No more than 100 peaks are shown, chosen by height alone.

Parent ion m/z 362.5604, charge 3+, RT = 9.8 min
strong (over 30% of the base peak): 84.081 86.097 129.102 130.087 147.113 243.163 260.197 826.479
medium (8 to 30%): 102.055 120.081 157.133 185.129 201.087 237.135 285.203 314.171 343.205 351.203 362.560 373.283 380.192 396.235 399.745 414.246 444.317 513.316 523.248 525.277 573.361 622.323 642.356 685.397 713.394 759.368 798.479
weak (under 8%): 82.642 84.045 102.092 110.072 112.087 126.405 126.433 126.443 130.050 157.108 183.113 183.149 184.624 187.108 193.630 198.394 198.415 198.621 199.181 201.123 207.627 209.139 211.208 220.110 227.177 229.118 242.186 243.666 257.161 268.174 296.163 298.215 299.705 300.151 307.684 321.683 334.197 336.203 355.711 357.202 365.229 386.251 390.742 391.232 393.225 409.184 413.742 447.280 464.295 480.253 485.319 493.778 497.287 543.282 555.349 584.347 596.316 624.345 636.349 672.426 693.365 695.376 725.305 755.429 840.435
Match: RKEVEALLK (confident)
PTMs: none; Mass error: -1.0 ppm; Bonds covered: 7 of 8; Source protein: Eukaryotic translation initiation factor 3 subunit A (TIF32, A0A8S8ZVP5); Taxon: Sordaria macrospora; Stretches of unproven order: R1-K2
What each peak is: immonium E-H2O 84.045 | immonium K-NH3 84.081 | immonium L/I 86.097 | immonium E 102.055 | immonium R-NH3 112.087 | y(1)-H2O 129.102 | y(1)-NH3 130.087 | y(1) 147.113 | int. AL-CO 157.133 | int. AL 185.129 | b(3)-H2O²⁺ 198.621 | int. LL-CO 199.181 | int. EA 201.087 | int. EV-CO 201.123 | b(3)²⁺ 207.627 | int. LL 227.177 | int. EV 229.118 | y(2)-H2O 242.186 | b(4)²⁺ 257.161 | y(2) 260.197 | b(2)-NH3 268.174 | b(2) 285.203 | int. EAL-H2O 296.163 | int. ALL 298.215 | int. EAL 314.171 | b(5)²⁺ 321.683 | b(6)²⁺ 357.202 | p³⁺ 362.560 | y(3) 373.283 | a(3) 386.251 | b(3)-H2O 396.235 | b(7)²⁺ 413.742 | b(3) 414.246 | y(4) 444.317 | a(4) 485.319 | b(4) 513.316 | y(5)-H2O 555.349 | y(5) 573.361 | b(5)-H2O 624.345 | b(5) 642.356 | y(6) 672.426 | a(6) 685.397 | b(6) 713.394 | a(7) 798.479 | b(7) 826.479
Probably co-isolated: VKVHVGDGFK (3+), giving y(3) 351.203 | b(4) 464.295 | y(5) 523.248 | y(6) 622.323

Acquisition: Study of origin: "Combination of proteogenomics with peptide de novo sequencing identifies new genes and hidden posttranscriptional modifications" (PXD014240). Biological source: Sordaria macrospora. Experimental condition: strain: R19027 (wild type); genotype: wild type; genome: PRJNA391581; material: mycelium; time: 7 days; medium: BMM liquid medium; method: trypsin digestion, pH 8. Digestion of the proteins employed trypsin.